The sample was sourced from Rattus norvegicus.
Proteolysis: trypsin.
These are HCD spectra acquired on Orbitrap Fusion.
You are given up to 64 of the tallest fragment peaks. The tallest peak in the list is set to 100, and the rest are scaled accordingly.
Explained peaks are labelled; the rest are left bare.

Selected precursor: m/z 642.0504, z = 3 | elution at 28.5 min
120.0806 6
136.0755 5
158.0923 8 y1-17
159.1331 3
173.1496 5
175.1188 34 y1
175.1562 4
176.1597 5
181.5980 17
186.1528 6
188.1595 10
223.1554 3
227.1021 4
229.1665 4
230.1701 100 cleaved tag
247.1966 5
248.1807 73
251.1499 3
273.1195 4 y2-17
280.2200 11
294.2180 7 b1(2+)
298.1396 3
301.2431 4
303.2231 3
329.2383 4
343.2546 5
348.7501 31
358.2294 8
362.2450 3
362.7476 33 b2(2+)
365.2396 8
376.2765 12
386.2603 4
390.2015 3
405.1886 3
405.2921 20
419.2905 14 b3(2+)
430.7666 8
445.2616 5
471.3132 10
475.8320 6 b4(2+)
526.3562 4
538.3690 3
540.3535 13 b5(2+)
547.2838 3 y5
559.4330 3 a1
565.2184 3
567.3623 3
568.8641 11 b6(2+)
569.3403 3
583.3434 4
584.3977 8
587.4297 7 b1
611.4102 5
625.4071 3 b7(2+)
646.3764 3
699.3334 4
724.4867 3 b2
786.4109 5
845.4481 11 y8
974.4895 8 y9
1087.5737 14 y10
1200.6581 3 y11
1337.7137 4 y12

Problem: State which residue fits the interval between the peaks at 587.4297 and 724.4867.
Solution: The interval measures 137.0570 and matches histidine (H), residue mass 137.0589.

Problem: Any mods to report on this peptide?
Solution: Yes, the peptide has a TMT 6/10/11-plex tag on the N-terminus and a TMT 6/10/11-plex tag on K1.

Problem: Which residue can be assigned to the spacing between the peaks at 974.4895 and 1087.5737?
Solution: Observed 113.0842, residue mass 113.0841, matched to leucine or isoleucine (L/I).

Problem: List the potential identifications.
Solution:
* [+229.1629]-K[+229.1629]HIIEGLQGSLDR (99%)

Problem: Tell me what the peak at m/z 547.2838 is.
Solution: The signal at m/z 547.2838 is annotated y5: the last 5 residues (GSLDR), charge 1+.